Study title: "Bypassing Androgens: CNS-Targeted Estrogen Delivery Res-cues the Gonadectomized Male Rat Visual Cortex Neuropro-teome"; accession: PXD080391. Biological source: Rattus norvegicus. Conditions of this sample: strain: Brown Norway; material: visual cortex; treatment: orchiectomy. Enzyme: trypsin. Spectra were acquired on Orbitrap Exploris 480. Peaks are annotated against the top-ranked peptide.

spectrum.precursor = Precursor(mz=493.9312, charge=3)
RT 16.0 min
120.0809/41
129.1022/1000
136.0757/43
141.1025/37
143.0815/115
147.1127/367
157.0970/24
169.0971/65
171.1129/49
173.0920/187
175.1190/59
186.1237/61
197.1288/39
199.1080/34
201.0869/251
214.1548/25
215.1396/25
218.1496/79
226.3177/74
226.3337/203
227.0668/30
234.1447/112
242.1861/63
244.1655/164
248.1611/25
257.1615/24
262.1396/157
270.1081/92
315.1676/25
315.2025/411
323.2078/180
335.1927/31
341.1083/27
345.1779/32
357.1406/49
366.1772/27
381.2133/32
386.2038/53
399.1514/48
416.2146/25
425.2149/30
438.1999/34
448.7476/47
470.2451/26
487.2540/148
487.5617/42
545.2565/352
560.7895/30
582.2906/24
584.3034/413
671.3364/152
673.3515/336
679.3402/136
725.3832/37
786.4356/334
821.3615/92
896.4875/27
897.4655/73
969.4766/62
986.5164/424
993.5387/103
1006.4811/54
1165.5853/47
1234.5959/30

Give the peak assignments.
[(129.1022, "y_1-H2O"), (584.3034, "b_6"), (315.2025, "y_3"), (147.1127, "y_1"), (323.2078, "int(PPK)"), (671.3364, "y_7"), (487.2540, "b_5"), (143.0815, "b_2"), (993.5387, "b_10"), (270.1081, "int(PGD)"), (218.1496, "y_2"), (386.2038, "b_4"), (357.1406, "int(SPGD)"), (448.7476, "b_9^2"), (1165.5853, "b_12"), (438.1999, "int(PGDPA)"), (345.1779, "int(N[+0.9840]KT)"), (896.4875, "b_9"), (416.2146, "int(AN[+0.9840]KT)"), (315.1676, "int(AN[+0.9840]K)"), (582.2906, "int(PKSPGD)")]

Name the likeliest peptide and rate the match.
AAN[+0.9840]KTPPKSPGDPAK (good)

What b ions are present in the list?
b2, b4, b5, b6, b9, b10 and b12.

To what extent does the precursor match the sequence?
The calculated m/z comes out at 493.9316, for an error of -0.8 ppm.